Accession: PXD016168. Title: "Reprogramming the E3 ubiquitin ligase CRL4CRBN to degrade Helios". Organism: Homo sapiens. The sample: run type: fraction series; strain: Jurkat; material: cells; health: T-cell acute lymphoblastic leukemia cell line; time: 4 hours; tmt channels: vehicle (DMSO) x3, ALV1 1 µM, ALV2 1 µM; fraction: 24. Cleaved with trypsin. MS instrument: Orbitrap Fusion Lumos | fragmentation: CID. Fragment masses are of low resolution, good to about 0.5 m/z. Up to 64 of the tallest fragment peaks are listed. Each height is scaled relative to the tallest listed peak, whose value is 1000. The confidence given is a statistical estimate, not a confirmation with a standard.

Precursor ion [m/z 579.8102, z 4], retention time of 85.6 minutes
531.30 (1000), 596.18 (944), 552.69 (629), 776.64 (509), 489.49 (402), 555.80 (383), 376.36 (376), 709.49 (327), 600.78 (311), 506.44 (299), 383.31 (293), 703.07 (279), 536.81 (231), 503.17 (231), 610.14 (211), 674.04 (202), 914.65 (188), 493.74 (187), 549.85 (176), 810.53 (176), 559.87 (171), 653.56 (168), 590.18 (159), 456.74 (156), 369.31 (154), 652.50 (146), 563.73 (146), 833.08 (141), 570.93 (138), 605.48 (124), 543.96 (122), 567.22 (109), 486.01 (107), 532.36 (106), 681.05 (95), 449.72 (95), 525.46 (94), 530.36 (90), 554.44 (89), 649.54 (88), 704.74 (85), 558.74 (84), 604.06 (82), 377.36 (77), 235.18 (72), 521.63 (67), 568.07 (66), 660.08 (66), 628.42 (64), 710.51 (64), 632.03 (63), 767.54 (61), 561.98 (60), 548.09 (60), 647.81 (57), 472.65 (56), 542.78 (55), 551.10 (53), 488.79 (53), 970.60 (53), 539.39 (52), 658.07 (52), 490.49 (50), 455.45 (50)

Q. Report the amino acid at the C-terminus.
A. The residue is lysine (K).

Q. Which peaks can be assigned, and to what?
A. y1 = 376.36, y1 isotope = 377.36, b5++ = 383.31, b6++ = 456.74, y6++ = 486.01, y2 = 489.49, y2 isotope = 490.49, b7++ = 506.44, b3 = 531.30, b3 isotope = 532.36, y7++ = 554.44, b8++ = 555.80, y13+++ = 596.18, y8++ = 604.06, b9++ = 605.48, b4 = 628.42, y3 = 652.50, y9++ = 653.56, b10++ = 674.04, y10++ = 703.07, y4 = 709.49, y4 isotope = 710.51, y11-H2O++ = 767.54, y11++ = 776.64, y5 = 810.53, b13++ = 833.08, b14++ = 914.65, y6 = 970.60

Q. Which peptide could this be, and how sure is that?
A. [TMT6plex]-DGEPHFVVVHC[Carbamidomethyl]TGYIK[TMT6plex]
Est. probability: 0.99